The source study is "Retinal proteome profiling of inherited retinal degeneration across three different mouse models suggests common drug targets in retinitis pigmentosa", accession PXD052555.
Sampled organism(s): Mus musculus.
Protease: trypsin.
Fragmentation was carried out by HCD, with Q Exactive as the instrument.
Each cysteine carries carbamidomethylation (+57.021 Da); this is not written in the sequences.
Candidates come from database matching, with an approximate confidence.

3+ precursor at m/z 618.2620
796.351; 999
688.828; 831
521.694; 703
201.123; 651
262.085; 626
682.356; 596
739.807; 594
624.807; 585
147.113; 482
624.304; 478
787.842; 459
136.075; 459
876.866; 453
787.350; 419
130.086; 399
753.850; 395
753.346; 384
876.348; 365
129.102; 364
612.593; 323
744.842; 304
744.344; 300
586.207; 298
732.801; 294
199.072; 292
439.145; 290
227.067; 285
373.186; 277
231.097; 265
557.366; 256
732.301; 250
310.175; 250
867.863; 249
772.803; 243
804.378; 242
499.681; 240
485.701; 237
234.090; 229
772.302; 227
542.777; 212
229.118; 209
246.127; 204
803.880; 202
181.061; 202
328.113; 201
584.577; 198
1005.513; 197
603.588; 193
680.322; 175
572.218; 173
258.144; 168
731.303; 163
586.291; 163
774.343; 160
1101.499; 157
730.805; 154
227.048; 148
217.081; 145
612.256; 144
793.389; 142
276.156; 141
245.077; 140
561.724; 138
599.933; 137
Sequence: TCLLNETGDEPFQYK, carrying a calcium ion in place of two protons (+37.947 Da) at an undetermined site (confidence 40%)
Precursor neutral mass: 1851.764 Da
Fragment annotation:
796.351; 999 <y13^2>
688.828; 831 <?>
521.694; 703 <?>
201.123; 651 <?>
262.085; 626 <b2>
682.356; 596 <y5>
739.807; 594 <y12^2>
624.807; 585 <?>
147.113; 482 <y1>
624.304; 478 <?>
787.842; 459 <y13-NH3^2>
136.075; 459 <imm(Y)>
876.866; 453 <?>
787.350; 419 <y13-H2O^2>
130.086; 399 <y1-NH3>
753.850; 395 <?>
753.346; 384 <?>
876.348; 365 <?>
129.102; 364 <y1-H2O>
612.593; 323 <?>
744.842; 304 <?>
744.344; 300 <?>
586.207; 298 <?>
732.801; 294 <?>
199.072; 292 <?>
439.145; 290 <?>
227.067; 285 <?>
373.186; 277 <int PFQ>
231.097; 265 <?>
557.366; 256 <?>
732.301; 250 <?>
310.175; 250 <y2>
867.863; 249 <?>
772.803; 243 <?>
804.378; 242 <?>
499.681; 240 <?>
485.701; 237 <?>
234.090; 229 <a2>
772.302; 227 <?>
542.777; 212 <?>
229.118; 209 <?>
246.127; 204 <?>
803.880; 202 <?>
181.061; 202 <?>
328.113; 201 <?>
584.577; 198 <y14^3>
1005.513; 197 <?>
603.588; 193 <?>
680.322; 175 <?>
572.218; 173 <?>
258.144; 168 <?>
731.303; 163 <y12-H2O^2 iso1>
586.291; 163 <?>
774.343; 160 <?>
1101.499; 157 <?>
730.805; 154 <y12-H2O^2>
227.048; 148 <?>
217.081; 145 <?>
612.256; 144 <prec-H2O^3>
793.389; 142 <y6-H2O>
276.156; 141 <?>
245.077; 140 <?>
561.724; 138 <y9^2>
599.933; 137 <?>